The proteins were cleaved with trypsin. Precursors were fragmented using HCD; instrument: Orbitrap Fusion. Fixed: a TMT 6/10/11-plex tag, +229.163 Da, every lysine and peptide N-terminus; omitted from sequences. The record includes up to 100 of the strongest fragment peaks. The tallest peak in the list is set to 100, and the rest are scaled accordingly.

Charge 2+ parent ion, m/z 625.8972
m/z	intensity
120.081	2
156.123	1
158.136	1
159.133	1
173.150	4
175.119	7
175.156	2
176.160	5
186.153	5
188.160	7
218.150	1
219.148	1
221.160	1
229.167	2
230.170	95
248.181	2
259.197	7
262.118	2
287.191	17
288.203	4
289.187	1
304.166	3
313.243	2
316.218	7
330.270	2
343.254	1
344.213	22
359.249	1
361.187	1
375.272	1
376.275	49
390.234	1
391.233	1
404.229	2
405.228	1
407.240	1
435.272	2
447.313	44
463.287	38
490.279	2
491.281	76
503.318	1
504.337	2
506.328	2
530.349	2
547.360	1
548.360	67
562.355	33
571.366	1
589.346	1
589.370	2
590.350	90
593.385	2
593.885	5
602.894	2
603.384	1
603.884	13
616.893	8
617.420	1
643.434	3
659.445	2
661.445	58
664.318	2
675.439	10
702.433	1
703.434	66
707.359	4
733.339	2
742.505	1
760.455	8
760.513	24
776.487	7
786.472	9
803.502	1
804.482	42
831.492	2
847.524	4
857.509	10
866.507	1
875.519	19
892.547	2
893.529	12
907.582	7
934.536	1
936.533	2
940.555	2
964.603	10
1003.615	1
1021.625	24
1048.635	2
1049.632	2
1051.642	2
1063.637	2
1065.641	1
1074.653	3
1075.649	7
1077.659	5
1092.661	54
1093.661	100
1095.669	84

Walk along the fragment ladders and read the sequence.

Precursor at m/z 625.8972 and 2+, hence neutral mass 1249.780 Da.

The y-ion series, read from the C-terminus, with a start of 19.018 (water plus a proton):
y1 376.275: +357.257 = K(+229.16)
y2 447.313: +71.038 = A
y3 548.360: +101.047 = T
y4 661.445: +113.085 = L/I
y5 760.513: +99.068 = V
y6 907.582: +147.069 = F
y7 964.603: +57.021 = G
Beyond the last y ion, up to the whole peptide (MH+): 286.18 = G with the terminal +229.16

b ions, from the N-terminus, starting at a proton (1.007):
b1 287.191: +286.184 = G with the terminal +229.16
b2 344.213: +57.022 = G
b3 491.281: +147.068 = F
b4 590.350: +99.069 = V
b5 703.434: +113.084 = L/I
b6 804.482: +101.048 = T
b7 875.519: +71.037 = A
Remaining mass between the last b ion and MH+ - H2O: 357.26 = K(+229.16)

Matched to GGFVLTAK, 1249.780 Da calc. Caveat: nothing in these steps tells L from I.

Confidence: confident, 99%
Annotated peaks:
whole tag 230.170
b4 590.350
b3 491.281
y3 548.360
b5 703.434
y4 661.445
y1 376.275
y2 447.313
b6 804.482
a3 463.287
a4 562.355
y5 760.513
b2 344.213
b7 875.519
b1 287.191
a5 675.439
b7-H2O 857.509
y7 964.603
b6-H2O 786.472
precursor-H2O^2 616.893
y6 907.582
a2 316.218
a6 776.487
a1 259.197
a7 847.524
y4-H2O 643.434
int GFV 304.166
y3-H2O 530.349
Imm-F 120.081
y1-NH3 359.249
y5-H2O 742.505